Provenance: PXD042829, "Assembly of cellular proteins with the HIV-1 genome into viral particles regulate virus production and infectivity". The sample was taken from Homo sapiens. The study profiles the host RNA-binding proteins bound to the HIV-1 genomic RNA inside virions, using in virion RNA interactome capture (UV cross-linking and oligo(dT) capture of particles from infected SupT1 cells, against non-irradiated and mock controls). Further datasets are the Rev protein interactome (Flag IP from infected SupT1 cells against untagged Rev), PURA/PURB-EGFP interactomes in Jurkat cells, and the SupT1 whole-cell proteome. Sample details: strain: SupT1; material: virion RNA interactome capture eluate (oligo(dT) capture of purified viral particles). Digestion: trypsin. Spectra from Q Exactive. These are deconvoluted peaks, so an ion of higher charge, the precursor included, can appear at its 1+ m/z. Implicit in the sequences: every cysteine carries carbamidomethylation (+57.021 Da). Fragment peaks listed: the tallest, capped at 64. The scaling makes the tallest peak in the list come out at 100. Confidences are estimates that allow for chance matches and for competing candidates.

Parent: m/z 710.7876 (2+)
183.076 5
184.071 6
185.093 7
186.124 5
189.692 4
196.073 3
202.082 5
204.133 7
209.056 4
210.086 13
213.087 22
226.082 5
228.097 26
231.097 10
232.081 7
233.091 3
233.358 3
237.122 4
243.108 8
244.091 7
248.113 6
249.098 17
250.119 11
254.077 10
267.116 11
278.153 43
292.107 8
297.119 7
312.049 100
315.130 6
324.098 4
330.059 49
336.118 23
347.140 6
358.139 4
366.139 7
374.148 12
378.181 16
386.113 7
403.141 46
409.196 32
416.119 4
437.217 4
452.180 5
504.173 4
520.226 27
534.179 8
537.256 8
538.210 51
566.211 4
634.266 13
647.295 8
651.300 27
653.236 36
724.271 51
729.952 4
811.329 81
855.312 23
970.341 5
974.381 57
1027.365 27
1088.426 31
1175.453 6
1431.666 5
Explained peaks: 278.15 [y2], 409.20 [y3], 537.26 [y4], 651.30 [y5], 811.33 [y6], 974.38 [y7], 1088.43 [y8], 1175.45 [y9], 520.23 [y4-NH3], 634.27 [y5-NH3], 228.10 [b3-H2O], 315.13 [b4-H2O], 374.15 [internal NQM], 403.14 [internal CNQ], 452.18 [internal SSNY], 534.18 [internal CNQM]
Proposed peptide: ASSSNYCNQMMK
How sure: 99%
Chemical formula: C55H89N17O21S3 | Calculated mass: 1419.5581 Da | Mass error: +1.8 ppm | Intensity explained: 40% | Cleavages seen: 8 of 11 | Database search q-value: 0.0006 | Taxon: Bos taurus | Peptide ends: one end was not made by the enzyme | Residues whose order the peaks leave open: A1-S3, M11-K12